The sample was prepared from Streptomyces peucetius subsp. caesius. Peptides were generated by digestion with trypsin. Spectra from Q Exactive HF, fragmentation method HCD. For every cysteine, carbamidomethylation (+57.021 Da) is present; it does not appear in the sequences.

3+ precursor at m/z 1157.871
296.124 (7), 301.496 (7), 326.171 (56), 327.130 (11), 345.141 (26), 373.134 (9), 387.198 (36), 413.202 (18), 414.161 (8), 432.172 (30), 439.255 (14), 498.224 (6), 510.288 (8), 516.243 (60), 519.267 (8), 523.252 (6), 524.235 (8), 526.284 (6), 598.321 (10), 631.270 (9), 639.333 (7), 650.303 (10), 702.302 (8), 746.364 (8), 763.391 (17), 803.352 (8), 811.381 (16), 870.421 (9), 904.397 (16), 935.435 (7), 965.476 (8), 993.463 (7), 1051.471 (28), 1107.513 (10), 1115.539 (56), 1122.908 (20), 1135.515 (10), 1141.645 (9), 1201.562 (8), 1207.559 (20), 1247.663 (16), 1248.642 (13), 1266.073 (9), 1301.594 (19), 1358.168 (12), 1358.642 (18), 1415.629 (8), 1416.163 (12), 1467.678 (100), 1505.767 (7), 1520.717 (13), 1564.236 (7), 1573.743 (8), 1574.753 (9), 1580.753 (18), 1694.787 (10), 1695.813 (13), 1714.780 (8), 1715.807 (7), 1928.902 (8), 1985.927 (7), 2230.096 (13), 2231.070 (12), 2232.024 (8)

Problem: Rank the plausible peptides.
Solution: SEQSPLDLAEGDPFGPHNLPYGVFTTADEPDR (confidence 0.99)

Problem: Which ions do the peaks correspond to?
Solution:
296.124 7 ?
301.496 7 ?
326.171 56 internal PLD
327.130 11 b3-H2O
345.141 26 b3
373.134 9 internal AEGD
387.198 36 y3
413.202 18 internal SPLD
414.161 8 b4-H2O
432.172 30 b4
439.255 14 internal PLDL
498.224 6 y4-H2O
510.288 8 internal PLDLA
516.243 60 y4
519.267 8 ?
523.252 6 ?
524.235 8 ?
526.284 6 ?
598.321 10 ?
631.270 9 y5
639.333 7 internal PLDLAE
650.303 10 internal PFGPHN
702.302 8 y6
746.364 8 ?
763.391 17 ?
803.352 8 y7
811.381 16 ?
870.421 9 b8
904.397 16 y8
935.435 7 ?
965.476 8 ?
993.463 7 y18^2
1051.471 28 y9
1107.513 10 ?
1115.539 56 y20^2
1122.908 20 ?
1135.515 10 ?
1141.645 9 ?
1201.562 8 y22^2
1207.559 20 y11
1247.663 16 ?
1248.642 13 ?
1266.073 9 y23^2
1301.594 19 y24^2
1358.168 12 ?
1358.642 18 ?
1415.629 8 y26^2
1416.163 12 ?
1467.678 100 y13
1505.767 7 ?
1520.717 13 y28^2
1564.236 7 y29^2
1573.743 8 ?
1574.753 9 ?
1580.753 18 y14
1694.787 10 y15
1695.813 13 ?
1714.780 8 ?
1715.807 7 ?
1928.902 8 y17
1985.927 7 y18
2230.096 13 ?
2231.070 12 ?
2232.024 8 ?